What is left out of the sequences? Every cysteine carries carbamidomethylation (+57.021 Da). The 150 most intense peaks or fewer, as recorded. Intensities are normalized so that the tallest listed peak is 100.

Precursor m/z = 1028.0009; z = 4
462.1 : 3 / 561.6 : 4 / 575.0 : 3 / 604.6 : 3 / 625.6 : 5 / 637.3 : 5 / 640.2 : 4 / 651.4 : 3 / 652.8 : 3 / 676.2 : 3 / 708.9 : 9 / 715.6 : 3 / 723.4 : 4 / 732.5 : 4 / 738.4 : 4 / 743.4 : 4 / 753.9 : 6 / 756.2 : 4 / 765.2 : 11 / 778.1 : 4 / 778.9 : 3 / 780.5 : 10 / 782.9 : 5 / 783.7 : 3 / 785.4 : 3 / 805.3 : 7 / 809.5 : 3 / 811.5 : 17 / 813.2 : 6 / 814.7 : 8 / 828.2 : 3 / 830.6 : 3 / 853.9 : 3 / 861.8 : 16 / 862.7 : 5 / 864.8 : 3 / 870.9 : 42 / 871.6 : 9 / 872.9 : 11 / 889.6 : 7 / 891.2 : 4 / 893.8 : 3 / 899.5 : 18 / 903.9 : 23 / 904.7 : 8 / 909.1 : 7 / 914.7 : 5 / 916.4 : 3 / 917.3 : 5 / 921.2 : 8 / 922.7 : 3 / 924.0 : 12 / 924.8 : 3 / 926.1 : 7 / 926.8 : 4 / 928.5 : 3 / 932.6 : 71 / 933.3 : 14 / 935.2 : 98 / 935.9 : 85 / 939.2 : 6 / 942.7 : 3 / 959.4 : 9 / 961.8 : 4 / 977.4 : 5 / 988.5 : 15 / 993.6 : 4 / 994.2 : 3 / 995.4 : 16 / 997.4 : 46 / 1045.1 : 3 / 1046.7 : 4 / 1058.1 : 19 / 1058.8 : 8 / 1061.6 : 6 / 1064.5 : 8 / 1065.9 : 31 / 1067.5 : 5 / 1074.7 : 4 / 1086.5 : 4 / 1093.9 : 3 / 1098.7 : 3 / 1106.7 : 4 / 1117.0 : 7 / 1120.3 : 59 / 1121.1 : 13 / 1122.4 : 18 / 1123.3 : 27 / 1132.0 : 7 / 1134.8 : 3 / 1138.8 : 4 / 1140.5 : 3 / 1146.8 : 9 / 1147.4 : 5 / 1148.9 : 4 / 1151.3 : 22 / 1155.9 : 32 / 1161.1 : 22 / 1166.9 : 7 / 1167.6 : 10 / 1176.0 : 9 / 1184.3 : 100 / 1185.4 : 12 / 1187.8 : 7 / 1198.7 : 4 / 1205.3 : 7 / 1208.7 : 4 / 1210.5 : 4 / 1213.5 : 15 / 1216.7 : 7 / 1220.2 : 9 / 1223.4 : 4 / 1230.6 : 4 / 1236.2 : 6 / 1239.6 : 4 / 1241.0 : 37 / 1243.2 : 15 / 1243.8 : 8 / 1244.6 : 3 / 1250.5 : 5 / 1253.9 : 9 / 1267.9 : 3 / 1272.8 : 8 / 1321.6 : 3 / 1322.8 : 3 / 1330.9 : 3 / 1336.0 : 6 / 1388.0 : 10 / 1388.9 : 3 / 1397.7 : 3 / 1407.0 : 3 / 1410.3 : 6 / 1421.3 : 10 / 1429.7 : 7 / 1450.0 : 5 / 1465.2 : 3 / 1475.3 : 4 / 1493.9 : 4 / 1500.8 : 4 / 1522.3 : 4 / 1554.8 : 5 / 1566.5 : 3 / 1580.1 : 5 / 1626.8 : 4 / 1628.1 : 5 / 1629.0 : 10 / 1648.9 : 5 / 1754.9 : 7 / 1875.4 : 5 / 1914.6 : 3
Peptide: SFQVADEAEKYM(+15.99)LVLGAFVEGNAGDSLTSHNNSLFTTK as its M+2 isotope, probability 0.85; SFQVADEAEKYM(+15.99)LVLGAFVEGN(+0.98)AGDSLTSHNNSLFTTK as its M+1 isotope, probability 0.05
Mods: oxidation on M12; Formula: C180H276N46O62S; Bonds covered: 11 of 37; Residues whose order the peaks leave open: S1-E9, K10-V14, F18-V19, N22-A23, G24-S29, H30-F35, T36-K38
Marked peaks for the first candidate: [(1061.6, "y9"), (811.5, "y15++"), (903.9, "y17++ +NA"), (932.6, "y18++ +G"), (997.4, "y19++ +E"), (1120.3, "y21++ +FV"), (1155.9, "y22++ +A"), (1184.3, "y23++ +G"), (1241.0, "y24++ +L"), (977.4, "b9"), (814.7, "b14++"), (870.9, "b15++ +L"), (899.5, "b16++ +G"), (935.2, "b17++ +A"), (1058.1, "b19++ +FV"), (1122.4, "b20++ +E"), (1151.3, "b21++ +G"), (1243.8, "b23++ +NA"), (1253.9, "b35+++"), (1146.8, "y22-H2O++"), (959.4, "b9-H2O")]

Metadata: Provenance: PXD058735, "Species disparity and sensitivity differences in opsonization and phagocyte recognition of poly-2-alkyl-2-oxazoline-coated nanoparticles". Proteins were subjected to digestion with trypsin. Instrument: LTQ Orbitrap; fragmentation: CID. Fragment tolerance: 0.5 m/z.